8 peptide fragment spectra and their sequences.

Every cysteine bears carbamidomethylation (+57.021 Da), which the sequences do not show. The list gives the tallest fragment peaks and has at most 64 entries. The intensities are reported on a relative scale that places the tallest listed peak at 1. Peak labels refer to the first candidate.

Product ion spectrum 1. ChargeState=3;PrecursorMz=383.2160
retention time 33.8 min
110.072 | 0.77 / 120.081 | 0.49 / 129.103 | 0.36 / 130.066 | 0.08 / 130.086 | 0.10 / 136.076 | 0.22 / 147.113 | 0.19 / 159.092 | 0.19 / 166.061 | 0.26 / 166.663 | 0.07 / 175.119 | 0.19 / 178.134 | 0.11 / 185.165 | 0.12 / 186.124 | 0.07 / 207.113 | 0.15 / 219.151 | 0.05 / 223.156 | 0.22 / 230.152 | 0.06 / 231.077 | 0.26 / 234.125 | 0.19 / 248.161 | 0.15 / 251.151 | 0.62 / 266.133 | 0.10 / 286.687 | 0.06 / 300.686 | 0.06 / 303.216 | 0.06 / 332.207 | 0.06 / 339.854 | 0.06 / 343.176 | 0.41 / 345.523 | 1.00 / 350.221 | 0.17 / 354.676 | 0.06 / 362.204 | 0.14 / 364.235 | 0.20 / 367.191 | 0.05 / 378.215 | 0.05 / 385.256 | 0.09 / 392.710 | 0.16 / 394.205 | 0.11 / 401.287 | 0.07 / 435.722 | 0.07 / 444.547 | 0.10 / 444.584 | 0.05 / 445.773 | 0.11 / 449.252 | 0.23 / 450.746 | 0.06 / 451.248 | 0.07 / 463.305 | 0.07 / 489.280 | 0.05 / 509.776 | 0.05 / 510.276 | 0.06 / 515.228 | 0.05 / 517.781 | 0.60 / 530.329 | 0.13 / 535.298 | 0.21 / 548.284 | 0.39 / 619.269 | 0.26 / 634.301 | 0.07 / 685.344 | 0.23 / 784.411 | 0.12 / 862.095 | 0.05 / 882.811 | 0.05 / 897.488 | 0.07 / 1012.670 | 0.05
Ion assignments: 147.113 y1 +K, 248.161 y2 +T, 362.204 y3 +N, 548.284 y4 +W, 685.344 y5 +H, 343.176 y5^2+, 784.411 y6 +V, 392.710 y6^2+, 449.252 y7^2+ +L, 517.781 y8^2+ +H, 345.523 y8^3+, 251.151 b2 +LH, 364.235 b3 +L, 463.305 b4 +V, 300.686 b5^2+ +H, 450.746 b7^2+ +WN, 129.103 y1-H2O, 130.086 y1-NH3, 230.152 y2-H2O, 266.133 y4-NH3^2+, 223.156 a2, 350.221 HLV internal, 110.072 H immonium, 159.092 W immonium, 451.248 b7^2+ isotope
Sequences that fit:
1. LHLVHWNTK, confident, 99%
Explained intensity: 61%; Cleavages seen: 8 of 8

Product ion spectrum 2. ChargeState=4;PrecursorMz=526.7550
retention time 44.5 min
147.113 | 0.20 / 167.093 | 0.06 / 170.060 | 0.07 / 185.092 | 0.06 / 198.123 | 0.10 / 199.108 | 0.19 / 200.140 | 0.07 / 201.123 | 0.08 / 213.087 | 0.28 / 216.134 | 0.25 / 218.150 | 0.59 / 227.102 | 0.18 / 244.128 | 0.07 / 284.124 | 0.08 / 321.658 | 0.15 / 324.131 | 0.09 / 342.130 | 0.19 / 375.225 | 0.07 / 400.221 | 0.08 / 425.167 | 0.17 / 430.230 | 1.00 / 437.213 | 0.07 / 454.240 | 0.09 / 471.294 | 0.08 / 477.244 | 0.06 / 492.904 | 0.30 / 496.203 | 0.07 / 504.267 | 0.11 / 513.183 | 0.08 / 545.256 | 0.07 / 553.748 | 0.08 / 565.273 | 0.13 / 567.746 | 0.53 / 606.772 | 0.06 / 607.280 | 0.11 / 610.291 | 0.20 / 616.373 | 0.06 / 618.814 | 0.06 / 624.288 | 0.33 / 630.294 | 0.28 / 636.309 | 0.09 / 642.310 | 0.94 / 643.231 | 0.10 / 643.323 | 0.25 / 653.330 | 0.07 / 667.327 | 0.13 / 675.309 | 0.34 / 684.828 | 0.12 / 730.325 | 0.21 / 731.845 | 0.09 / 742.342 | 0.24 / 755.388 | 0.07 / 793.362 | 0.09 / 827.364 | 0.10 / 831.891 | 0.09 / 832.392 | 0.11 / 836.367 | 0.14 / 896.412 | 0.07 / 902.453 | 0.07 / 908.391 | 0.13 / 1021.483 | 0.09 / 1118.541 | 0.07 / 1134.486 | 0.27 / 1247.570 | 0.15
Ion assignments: 147.113 y1 +K, 218.150 y2 +A, 167.093 y3^2+ +D, 430.230 y4 +P, 545.256 y5 +D, 642.310 y6 +P, 321.658 y6^2+, 755.388 y7 +I, 1118.541 y10 +PEH, 831.891 y14^2+, 896.412 y15^2+ +E, 630.294 y16^3+ +P, 216.134 b2 +SK, 675.309 b11^2+, 731.845 b12^2+ +I, 200.140 y2-H2O, 201.123 y2-NH3, 198.123 b2-H2O, 199.108 b2-NH3, 185.092 PD-CO internal, 213.087 PD internal, 227.102 PE internal, 244.128 DK internal, 284.124 PDA internal, 342.130 PED internal, 425.167 PDPD internal, 477.244 PEHI internal, 496.203 PDPDA internal, 643.231 PEDWD internal, 832.392 y14^2+ isotope
Sequences that fit:
1. SKPEDWDKPEHIPDPDAK, confident, 99%
Explained intensity: 56%; Cleavages seen: 11 of 17

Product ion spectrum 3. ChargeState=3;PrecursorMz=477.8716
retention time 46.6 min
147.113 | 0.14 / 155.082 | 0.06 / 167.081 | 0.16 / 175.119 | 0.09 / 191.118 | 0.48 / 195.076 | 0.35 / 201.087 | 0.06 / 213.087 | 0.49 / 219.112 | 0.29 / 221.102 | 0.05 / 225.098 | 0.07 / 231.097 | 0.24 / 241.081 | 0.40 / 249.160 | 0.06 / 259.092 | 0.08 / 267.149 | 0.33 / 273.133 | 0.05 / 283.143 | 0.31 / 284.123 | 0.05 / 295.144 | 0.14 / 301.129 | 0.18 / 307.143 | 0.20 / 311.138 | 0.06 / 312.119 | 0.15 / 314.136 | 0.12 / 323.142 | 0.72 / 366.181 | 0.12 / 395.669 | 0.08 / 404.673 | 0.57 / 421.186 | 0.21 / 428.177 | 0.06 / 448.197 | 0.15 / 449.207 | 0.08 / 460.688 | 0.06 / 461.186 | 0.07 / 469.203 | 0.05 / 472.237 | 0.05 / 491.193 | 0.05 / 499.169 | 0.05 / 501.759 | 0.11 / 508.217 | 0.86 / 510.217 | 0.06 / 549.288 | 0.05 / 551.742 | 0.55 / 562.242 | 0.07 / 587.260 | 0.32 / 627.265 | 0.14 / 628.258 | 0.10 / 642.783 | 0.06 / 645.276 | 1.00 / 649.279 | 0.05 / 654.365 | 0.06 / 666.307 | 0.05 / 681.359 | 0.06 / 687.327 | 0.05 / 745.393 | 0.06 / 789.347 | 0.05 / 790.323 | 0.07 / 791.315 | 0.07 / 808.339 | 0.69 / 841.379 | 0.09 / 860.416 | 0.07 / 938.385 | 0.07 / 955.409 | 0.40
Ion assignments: 147.113 y1 +K, 307.143 y2 +C, 421.186 y3 +N, 508.217 y4 +S, 645.276 y5 +H, 323.142 y5^2+, 808.339 y6 +Y, 404.673 y6^2+, 955.409 y7 +F, 551.742 y8^2+ +F, 587.260 y9^2+ +A, 259.092 b2 +EE, 491.193 y4-NH3, 627.265 y5-H2O, 314.136 y5-H2O^2+, 790.323 y6-H2O, 791.315 y6-NH3, 395.669 y6-H2O^2+, 938.385 y7-NH3, 469.203 y7-H2O^2+, 241.081 b2-H2O, 312.119 b3-H2O, 231.097 a2, 191.118 AF-CO internal, 201.087 EA internal, 219.112 AF internal, 225.098 HS internal, 267.149 FF-CO internal, 273.133 YH-CO internal, 283.143 FY-CO internal, 295.144 FF internal, 301.129 YH internal, 311.138 FY internal, 366.181 AFF internal, 448.197 FYH internal, 499.169 HSNC internal
Sequences that fit:
1. EEAFFYHSNCK, confident, 99%
Explained intensity: 78%; Cleavages seen: 9 of 10

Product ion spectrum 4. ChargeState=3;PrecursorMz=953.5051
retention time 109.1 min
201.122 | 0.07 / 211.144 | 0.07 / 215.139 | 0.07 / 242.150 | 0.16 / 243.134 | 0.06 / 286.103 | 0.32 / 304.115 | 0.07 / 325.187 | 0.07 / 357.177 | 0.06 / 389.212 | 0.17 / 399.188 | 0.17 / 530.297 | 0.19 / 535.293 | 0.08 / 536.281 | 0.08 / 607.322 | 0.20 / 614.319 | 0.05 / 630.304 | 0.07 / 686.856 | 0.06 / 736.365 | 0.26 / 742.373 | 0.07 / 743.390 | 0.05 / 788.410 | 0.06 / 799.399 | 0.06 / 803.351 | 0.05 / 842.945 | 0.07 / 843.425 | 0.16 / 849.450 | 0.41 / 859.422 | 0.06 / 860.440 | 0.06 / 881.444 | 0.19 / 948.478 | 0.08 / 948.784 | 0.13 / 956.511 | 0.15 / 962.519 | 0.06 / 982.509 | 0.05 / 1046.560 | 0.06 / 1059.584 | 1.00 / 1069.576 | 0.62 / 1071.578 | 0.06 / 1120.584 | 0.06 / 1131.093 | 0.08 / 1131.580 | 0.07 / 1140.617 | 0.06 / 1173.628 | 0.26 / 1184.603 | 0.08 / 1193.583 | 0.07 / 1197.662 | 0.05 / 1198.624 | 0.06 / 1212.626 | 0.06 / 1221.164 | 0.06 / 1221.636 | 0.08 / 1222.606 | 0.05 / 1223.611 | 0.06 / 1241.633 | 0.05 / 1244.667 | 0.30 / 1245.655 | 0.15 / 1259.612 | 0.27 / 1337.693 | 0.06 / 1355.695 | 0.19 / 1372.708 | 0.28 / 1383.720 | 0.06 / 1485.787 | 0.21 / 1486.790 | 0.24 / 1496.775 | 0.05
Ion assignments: 389.212 y4, 536.281 y5 +F, 607.322 y6 +A, 736.365 y7 +E, 849.450 y8 +L, 962.519 y9 +L, 1059.584 y10 +P, 1173.628 y11 +N, 1244.667 y12 +A, 1221.636 y23^2+, 530.297 b5, 843.425 b16^2+, 201.122 y2-NH3, 614.319 y12-NH3^2+, 956.511 y18-H2O^2+, 1212.626 y23-H2O^2+, 799.399 b8-NH3, 211.144 PL internal, 215.139 TL internal, 242.150 IQ internal, 243.134 LE internal, 325.187 NPL internal, 357.177 DQI internal
Sequences that fit:
1. (carb)-TSGKIQGTLEDQIISANPLLEAFGNAK, fairly confident, 90%
Explained intensity: 46%; Cleavages seen: 11 of 26

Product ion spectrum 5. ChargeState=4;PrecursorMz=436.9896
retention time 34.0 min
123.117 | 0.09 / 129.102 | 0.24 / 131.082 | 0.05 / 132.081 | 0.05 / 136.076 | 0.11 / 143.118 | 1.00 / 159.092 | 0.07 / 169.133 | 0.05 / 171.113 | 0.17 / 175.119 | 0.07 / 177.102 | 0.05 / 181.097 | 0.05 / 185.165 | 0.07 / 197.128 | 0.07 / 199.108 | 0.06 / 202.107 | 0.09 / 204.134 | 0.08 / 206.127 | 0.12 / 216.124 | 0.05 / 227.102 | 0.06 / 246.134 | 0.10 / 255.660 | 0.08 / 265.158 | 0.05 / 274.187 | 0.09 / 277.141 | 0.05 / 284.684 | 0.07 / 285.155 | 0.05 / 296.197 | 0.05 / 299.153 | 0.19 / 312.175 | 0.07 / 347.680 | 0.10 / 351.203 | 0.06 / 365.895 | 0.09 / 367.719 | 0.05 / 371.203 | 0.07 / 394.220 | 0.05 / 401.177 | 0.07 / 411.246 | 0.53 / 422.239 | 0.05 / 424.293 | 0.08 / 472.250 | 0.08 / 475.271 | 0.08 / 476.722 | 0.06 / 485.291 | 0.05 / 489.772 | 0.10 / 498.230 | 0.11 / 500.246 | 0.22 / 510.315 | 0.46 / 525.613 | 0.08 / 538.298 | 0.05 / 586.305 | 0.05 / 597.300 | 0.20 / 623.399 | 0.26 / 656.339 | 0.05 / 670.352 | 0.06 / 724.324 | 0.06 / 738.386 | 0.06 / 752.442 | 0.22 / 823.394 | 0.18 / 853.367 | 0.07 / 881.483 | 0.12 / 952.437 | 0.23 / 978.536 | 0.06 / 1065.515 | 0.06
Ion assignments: 274.187 y2 +RV, 411.246 y3 +H, 206.127 y3^2+, 510.315 y4 +V, 255.660 y4^2+, 623.399 y5 +L, 752.442 y6 +E, 881.483 y7 +E, 978.536 y8 +P, 489.772 y8^2+, 538.298 y9^2+ +P, 738.386 y12^2+ +DRE, 525.613 y13^3+ +V, 171.113 b2 +GL, 670.352 b6, 394.220 y3-NH3, 367.719 y6-H2O^2+, 143.118 a2, 199.108 EP-CO internal, 227.102 EP internal, 371.203 VDR internal, 401.177 DRE internal, 498.230 DREP internal, 500.246 VDRE internal
Sequences that fit:
1. GLVDREPPEELVHRV, confident, 99%
Explained intensity: 55%; Cleavages seen: 10 of 14

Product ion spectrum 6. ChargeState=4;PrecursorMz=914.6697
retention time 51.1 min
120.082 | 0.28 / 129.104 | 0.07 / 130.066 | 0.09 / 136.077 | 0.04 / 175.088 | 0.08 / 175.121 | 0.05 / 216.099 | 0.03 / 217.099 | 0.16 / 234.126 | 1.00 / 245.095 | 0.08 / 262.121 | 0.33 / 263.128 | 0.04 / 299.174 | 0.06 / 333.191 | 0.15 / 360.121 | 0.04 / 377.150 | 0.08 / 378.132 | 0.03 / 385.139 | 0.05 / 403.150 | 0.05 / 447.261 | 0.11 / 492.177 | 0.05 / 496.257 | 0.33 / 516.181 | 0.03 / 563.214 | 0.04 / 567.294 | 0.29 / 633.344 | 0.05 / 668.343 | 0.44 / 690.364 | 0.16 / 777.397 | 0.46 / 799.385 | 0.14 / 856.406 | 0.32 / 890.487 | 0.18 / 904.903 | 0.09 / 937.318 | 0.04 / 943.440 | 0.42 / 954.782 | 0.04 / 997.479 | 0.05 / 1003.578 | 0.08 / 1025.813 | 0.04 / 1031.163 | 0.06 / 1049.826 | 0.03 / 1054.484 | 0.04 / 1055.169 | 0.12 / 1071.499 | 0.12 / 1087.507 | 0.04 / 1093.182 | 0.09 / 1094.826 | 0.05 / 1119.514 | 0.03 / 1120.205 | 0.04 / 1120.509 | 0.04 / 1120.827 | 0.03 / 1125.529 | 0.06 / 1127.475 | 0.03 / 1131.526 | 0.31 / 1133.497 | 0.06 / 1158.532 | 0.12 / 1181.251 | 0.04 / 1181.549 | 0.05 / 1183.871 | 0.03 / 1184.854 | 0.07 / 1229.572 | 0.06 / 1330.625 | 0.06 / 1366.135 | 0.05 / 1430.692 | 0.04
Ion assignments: 175.121 y1 +R, 333.191 y3 +GT, 496.257 y4 +Y, 567.294 y5 +A, 668.343 y6 +T, 799.385 y7 +M, 856.406 y8 +G, 943.440 y9 +S, 1071.499 y10 +Q, 1158.532 y11 +S, 1229.572 y12 +A, 378.132 b3 +FDD, 245.095 b2-H2O, 360.121 b3-H2O, 1125.529 b21-NH3^2+, 299.174 GLQ internal, 377.150 SGMT internal, 403.150 DDAT internal, 120.082 F immonium, 136.077 Y immonium
Sequences that fit:
1. FDDATMKAGQCVIGLQMGTNKCASQSGMTAYGTR, fairly confident, 90%
Explained intensity: 41%; Cleavages seen: 12 of 33

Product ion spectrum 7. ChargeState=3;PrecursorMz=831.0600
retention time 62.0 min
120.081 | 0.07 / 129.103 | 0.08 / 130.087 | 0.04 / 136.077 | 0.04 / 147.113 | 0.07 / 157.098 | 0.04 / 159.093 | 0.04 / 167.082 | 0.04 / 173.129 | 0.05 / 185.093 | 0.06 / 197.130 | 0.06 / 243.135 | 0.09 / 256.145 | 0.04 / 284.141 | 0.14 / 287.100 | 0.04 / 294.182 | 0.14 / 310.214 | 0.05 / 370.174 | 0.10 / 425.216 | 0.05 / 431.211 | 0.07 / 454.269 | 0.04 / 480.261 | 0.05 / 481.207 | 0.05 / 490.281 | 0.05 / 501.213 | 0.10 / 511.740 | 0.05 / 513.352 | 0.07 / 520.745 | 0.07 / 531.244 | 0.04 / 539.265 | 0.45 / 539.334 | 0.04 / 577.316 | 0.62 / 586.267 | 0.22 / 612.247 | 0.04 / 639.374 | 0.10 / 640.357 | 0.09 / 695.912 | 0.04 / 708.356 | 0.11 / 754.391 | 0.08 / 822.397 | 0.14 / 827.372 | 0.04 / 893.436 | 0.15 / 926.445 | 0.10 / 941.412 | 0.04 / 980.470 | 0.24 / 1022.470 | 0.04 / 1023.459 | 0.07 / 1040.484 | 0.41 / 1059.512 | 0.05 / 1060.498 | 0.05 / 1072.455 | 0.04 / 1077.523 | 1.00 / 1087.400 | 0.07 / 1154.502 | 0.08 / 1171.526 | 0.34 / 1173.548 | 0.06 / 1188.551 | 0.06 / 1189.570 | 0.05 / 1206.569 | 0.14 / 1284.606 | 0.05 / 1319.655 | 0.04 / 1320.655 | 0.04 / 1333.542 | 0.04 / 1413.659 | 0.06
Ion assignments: 147.113 y1 +K, 294.182 y2 +F, 480.261 y3 +W, 577.316 y4 +P, 708.356 y5 +M, 822.397 y6 +N, 893.436 y7 +A, 980.470 y8 +S, 1077.523 y9 +P, 539.265 y9^2+, 1206.569 y10 +E, 1319.655 y11 +L, 197.130 b2 +VP, 310.214 b3 +I, 454.269 b5 +SG, 754.391 b7 +WN, 926.445 b9 +GD, 1040.484 b10 +N, 1171.526 b11 +M, 1284.606 b12 +L, 1413.659 b13 +E, 129.103 y1-H2O, 130.087 y1-NH3, 1059.512 y9-H2O, 1060.498 y9-NH3, 1188.551 y10-H2O, 1022.470 b10-H2O, 1023.459 b10-NH3, 1154.502 b11-NH3, 157.098 PS-CO internal, 167.082 PS-H2O internal, 185.093 PS internal, 243.135 LE internal, 256.145 PW-CO internal, 284.141 PW internal, 287.100 NGD internal, 370.174 PSAN internal, 431.211 PWF internal, 501.213 PSANM internal, 120.081 F immonium, 159.093 W immonium, 1320.655 y11 isotope
Sequences that fit:
1. VPISGWNGDNMLEPSANMPWFK with an M+1 precursor, fairly confident, 90%
Explained intensity: 81%; Cleavages seen: 17 of 21

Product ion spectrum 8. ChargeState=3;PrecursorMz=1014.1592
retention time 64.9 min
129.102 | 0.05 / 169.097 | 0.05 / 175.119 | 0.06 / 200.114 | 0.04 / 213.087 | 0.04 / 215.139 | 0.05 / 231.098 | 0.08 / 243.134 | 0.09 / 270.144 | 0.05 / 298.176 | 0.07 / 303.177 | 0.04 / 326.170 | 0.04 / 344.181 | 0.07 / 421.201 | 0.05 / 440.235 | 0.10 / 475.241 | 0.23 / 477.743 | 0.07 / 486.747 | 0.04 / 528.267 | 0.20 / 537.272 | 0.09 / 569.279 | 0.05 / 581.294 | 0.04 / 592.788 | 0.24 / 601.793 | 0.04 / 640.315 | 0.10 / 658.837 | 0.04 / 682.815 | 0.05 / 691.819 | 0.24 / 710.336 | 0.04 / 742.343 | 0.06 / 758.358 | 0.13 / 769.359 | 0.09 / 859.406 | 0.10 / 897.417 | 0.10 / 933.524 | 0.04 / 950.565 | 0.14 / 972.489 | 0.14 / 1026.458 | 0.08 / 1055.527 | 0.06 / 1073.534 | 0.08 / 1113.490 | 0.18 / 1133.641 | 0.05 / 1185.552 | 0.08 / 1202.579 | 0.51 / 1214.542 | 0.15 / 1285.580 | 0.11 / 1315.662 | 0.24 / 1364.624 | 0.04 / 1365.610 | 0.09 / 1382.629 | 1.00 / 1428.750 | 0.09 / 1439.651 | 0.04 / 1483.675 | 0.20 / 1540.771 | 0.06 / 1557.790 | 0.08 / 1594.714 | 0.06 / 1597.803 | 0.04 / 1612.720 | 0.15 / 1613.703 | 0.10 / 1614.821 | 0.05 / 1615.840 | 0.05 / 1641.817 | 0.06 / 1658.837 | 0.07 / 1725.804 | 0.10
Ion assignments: 175.119 y1 +R, 303.177 y2 +Q, 440.235 y3 +H, 569.279 y4 +E, 640.315 y5 +A, 769.359 y6 +E, 897.417 y7 +Q, 1026.458 y8 +E, 1113.490 y9 +S, 1214.542 y10 +T, 1285.580 y11 +A, 1382.629 y12 +P, 691.819 y12^2+, 1483.675 y13 +T, 742.343 y13^2+, 1612.720 y14 +E, 1725.804 y15 +L, 200.114 b1 +(carb)-R, 475.241 b3 +FQ, 758.358 b6 +PGE, 859.406 b7 +T, 972.489 b8 +L, 486.747 b8^2+, 1073.534 b9 +T, 537.272 b9^2+, 1202.579 b10 +E, 601.793 b10^2+, 1315.662 b11 +I, 1428.750 b12 +L, 1557.790 b13 +E, 1658.837 b14 +T, 1364.624 y12-H2O, 1365.610 y12-NH3, 682.815 y12-H2O^2+, 1594.714 y14-H2O, 421.201 b7-H2O^2+, 477.743 b8-H2O^2+, 1055.527 b9-H2O, 528.267 b9-H2O^2+, 1185.552 b10-NH3, 592.788 b10-H2O^2+, 1540.771 b13-NH3, 1641.817 b14-NH3, 169.097 PA internal, 213.087 ET-H2O internal, 215.139 TL internal, 231.098 ET internal, 243.134 EI internal, 270.144 TPA internal, 326.170 ETL-H2O internal, 344.181 ETL internal
Sequences that fit:
1. (carb)-RFQPGETLTEILETPATSEQEAEHQR, confident, 99%
Explained intensity: 90%; Cleavages seen: 22 of 25

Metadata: In terms of species, the sample is from Homo sapiens. Frag. method: HCD.